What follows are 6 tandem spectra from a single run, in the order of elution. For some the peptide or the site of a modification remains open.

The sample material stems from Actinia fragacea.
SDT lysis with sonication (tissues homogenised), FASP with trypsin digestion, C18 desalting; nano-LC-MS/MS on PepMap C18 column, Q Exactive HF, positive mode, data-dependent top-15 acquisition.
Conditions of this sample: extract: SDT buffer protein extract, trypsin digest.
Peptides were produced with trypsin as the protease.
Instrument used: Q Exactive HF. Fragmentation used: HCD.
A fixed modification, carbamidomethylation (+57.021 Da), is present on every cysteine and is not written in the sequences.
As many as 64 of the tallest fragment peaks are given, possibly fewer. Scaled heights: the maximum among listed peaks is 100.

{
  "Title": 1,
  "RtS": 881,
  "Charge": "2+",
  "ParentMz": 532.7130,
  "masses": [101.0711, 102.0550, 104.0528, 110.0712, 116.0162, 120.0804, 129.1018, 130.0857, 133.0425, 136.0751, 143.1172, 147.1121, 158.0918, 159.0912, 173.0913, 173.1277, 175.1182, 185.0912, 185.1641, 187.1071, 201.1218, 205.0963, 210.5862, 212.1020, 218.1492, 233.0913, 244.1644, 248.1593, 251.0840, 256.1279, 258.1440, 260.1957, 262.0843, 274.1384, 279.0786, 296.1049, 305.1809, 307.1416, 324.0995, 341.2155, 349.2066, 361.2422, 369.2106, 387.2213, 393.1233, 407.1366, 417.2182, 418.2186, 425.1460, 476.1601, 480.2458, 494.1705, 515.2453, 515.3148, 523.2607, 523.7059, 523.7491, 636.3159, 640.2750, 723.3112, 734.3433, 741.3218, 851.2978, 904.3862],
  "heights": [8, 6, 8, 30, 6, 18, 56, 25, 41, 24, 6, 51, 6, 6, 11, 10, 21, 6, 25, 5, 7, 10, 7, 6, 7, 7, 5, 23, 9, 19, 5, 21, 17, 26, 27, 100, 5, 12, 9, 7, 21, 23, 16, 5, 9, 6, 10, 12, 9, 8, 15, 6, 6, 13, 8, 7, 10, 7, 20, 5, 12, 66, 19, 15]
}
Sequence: no reliable match

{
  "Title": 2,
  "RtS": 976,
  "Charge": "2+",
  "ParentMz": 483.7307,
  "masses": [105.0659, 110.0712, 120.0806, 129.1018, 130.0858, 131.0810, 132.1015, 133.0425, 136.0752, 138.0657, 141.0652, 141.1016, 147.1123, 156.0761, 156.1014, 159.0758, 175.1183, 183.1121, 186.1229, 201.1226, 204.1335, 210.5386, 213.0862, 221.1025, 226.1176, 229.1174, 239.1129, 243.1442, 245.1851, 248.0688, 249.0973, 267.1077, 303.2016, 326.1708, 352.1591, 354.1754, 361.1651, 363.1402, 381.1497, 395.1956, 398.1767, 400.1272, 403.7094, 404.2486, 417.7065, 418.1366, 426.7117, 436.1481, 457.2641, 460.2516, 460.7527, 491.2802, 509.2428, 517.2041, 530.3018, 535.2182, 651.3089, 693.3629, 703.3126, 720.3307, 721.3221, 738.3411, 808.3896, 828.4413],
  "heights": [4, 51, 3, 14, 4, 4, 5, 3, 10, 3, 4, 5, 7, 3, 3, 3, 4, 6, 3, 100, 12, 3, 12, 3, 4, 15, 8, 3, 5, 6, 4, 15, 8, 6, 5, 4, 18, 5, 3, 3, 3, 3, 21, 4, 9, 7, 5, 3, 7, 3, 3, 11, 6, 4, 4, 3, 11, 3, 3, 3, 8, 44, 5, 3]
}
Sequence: DLSCSTVGK
Confidence: 0.99
Lower-ranked matches: nothing close
Identified fragments: y1-H2O at 129.1018 | y1-NH3 at 130.0858 | imm(C(cam)) at 133.0425 | y1 at 147.1123 | y2-H2O at 186.1229 | a2 at 201.1226 | y2 at 204.1335 | b2 at 229.1174 | int(SC) at 248.0688 | y3 at 303.2016 | y7-NH3++ at 361.1651 | y4 at 404.2486 | y8-NH3++ at 417.7065 | int(SCST) at 436.1481 | y5 at 491.2802 | y6 at 651.3089 | y7-H2O at 720.3307 | y7-NH3 at 721.3221 | y7 at 738.3411

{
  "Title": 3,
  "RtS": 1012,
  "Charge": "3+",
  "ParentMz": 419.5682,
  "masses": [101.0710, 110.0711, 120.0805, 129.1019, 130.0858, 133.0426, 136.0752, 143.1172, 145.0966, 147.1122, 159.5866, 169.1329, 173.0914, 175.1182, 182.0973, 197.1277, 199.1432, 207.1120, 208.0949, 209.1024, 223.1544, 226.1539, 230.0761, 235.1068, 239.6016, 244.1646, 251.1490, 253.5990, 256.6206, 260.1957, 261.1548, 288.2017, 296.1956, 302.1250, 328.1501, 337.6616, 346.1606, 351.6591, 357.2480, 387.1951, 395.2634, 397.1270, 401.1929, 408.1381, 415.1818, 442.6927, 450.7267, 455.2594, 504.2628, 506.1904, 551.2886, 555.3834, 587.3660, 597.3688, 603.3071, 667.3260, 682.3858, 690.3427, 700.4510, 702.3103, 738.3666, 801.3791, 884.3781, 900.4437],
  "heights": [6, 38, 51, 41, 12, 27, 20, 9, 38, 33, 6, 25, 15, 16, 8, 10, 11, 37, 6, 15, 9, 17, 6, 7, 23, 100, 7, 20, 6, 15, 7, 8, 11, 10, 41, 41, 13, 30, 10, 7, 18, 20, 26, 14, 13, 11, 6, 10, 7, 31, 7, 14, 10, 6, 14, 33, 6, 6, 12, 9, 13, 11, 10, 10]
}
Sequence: not identified

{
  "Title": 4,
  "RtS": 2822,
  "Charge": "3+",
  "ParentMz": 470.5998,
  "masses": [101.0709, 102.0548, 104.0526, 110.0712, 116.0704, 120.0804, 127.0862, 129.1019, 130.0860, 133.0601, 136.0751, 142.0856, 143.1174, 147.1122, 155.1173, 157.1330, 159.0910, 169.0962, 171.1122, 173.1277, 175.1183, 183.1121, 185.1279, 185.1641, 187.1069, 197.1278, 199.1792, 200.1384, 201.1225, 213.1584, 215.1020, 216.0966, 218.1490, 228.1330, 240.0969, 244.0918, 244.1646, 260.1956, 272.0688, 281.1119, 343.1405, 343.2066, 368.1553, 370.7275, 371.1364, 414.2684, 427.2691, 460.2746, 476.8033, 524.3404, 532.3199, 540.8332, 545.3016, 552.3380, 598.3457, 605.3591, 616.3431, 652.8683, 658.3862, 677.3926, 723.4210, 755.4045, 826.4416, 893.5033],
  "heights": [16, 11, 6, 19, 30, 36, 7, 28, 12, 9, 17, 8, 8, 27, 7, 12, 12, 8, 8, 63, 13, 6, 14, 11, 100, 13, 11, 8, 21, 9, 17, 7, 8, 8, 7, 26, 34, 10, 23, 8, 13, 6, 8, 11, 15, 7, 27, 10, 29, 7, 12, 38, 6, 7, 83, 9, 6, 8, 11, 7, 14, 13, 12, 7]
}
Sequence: DVDQVIAGLRPAR
Confidence: 0.98
Lower-ranked matches: nothing close
Identified fragments: imm(Q) at 101.0709 | y1 at 175.1183 | a2 at 187.1069 | b2 at 215.1020 | y3 at 343.2066 | y7++ at 370.7275 | y8++ at 427.2691 | y9++ at 476.8033 | y10-NH3++ at 532.3199 | y10++ at 540.8332 | y11++ at 598.3457 | y7-NH3 at 723.4210

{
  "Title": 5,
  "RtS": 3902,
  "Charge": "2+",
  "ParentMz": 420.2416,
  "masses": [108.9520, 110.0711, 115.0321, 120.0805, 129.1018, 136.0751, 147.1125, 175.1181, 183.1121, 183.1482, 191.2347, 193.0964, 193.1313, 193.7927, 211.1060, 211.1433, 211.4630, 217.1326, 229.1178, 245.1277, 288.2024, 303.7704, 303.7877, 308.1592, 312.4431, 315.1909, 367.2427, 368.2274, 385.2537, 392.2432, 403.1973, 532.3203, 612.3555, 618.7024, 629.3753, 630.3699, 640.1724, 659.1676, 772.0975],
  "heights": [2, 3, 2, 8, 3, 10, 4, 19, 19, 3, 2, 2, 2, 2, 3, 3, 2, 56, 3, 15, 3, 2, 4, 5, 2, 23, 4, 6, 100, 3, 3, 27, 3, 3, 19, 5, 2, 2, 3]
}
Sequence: (pyro)-QVPFPLR
Confidence: 0.90
Lower-ranked matches: nothing close
Identified fragments: imm(F) at 120.0805 | y1 at 175.1181 | a2 at 183.1121 | int(PL-CO) at 183.1482 | b2-H2O at 193.0964 | b2 at 211.1060 | int(PL) at 211.1433 | int(PF-CO) at 217.1326 | int(PF) at 245.1277 | y2 at 288.2024 | b3 at 308.1592 | y5++ at 315.1909 | y3-H2O at 367.2427 | y3-NH3 at 368.2274 | y3 at 385.2537 | y4 at 532.3203 | y5 at 629.3753

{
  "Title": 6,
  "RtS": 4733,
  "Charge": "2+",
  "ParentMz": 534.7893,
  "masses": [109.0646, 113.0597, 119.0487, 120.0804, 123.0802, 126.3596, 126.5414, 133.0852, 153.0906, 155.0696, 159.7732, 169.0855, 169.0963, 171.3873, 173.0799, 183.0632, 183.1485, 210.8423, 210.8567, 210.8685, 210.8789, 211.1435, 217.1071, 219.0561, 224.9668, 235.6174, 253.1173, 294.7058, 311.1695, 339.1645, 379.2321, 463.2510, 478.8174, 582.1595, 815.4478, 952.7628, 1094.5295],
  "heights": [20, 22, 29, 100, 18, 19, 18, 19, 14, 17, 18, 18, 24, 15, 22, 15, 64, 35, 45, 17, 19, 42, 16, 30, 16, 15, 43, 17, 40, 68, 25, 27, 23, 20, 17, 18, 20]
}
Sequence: not identified